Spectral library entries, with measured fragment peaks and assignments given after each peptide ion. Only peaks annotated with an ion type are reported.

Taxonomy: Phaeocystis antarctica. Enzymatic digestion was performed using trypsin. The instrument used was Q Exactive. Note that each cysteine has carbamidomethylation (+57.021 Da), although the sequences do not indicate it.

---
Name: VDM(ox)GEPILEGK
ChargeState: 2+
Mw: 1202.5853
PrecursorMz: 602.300
data:
- [84.045, 15, "E-H2O immonium"]
- [84.081, 34, "K-NH3 immonium"]
- [86.097, 100, "L/I immonium"]
- [102.055, 14, "E immonium"]
- [129.102, 44, "y1-H2O"]
- [130.086, 18, "y1-NH3"]
- [147.113, 22, "y1"]
- [187.108, 11, "a2"]
- [204.134, 27, "y2"]
- [215.102, 11, "b2"]
- [315.165, 12, "y3-H2O"]
- [333.177, 11, "y3"]
- [334.105, 7, "internal M(ox)GE"]
- [446.259, 18, "y4"]
- [453.268, 9, "internal EPIL"]
- [484.200, 7, "b5-CH4SO"]
- [639.373, 7, "y6-NH3"]
- [656.396, 47, "y6"]
- [842.461, 19, "y8"]
Probability: 0.99

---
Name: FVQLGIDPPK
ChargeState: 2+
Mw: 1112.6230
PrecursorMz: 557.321
data:
- [84.045, 15, "Q-NH3 immonium"]
- [84.081, 10, "K-NH3 immonium"]
- [86.097, 100, "L/I immonium"]
- [101.071, 19, "Q immonium"]
- [120.081, 63, "F immonium"]
- [129.102, 17, "y1-H2O"]
- [130.086, 6, "y1-NH3"]
- [143.118, 6, "internal LG-CO"]
- [147.113, 13, "y1"]
- [171.113, 4, "internal LG"]
- [195.113, 2, "internal PP"]
- [200.139, 2, "internal VQ-CO"]
- [213.087, 4, "internal DP"]
- [214.155, 4, "internal QL-CO"]
- [219.149, 35, "a2"]
- [228.133, 8, "internal VQ"]
- [242.151, 6, "internal QL"]
- [244.166, 15, "y2"]
- [247.144, 9, "b2"]
- [286.141, 2, "internal GID"]
- [323.206, 3, "y3-H2O"]
- [341.219, 66, "y3"]
- [375.204, 7, "b3"]
- [456.245, 3, "y4"]
- [626.348, 8, "y6"]
- [739.432, 5, "y7"]
- [850.472, 2, "y8-NH3"]
- [867.492, 4, "y8"]
Probability: 0.99

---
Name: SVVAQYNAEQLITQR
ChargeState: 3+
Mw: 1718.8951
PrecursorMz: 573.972
data:
- [136.075, 51, "Y immonium"]
- [143.117, 14, "internal VA-CO"]
- [158.092, 5, "y1-NH3"]
- [159.112, 100, "a2"]
- [169.097, 7, "b2-H2O"]
- [171.112, 13, "internal VA"]
- [173.091, 7, "internal AE-CO"]
- [175.119, 53, "y1"]
- [187.107, 68, "b2"]
- [187.143, 6, "internal IT-CO"]
- [197.128, 12, "internal IT-H2O"]
- [200.102, 21, "internal AQ"]
- [201.086, 15, "internal AE"]
- [215.139, 7, "internal IT"]
- [230.113, 5, "internal TQ"]
- [240.098, 5, "internal EQ-H2O"]
- [258.107, 5, "internal EQ"]
- [278.113, 14, "internal YN"]
- [286.176, 19, "b3"]
- [299.171, 20, "internal VAQ"]
- [303.177, 12, "y2"]
- [349.150, 5, "internal YNA"]
- [357.211, 7, "b4"]
- [370.724, 15, "y6-H2O^2"]
- [404.223, 68, "y3"]
- [517.309, 78, "y4"]
- [630.394, 51, "y5"]
- [673.347, 6, "y11-H2O^2"]
- [741.423, 14, "y6-NH3"]
- [758.450, 48, "y6"]
- [833.416, 5, "b8"]
- [887.488, 17, "y7"]
- [958.529, 15, "y8"]
- [1072.572, 16, "y9"]
- [1235.635, 14, "y10"]
Probability: 0.99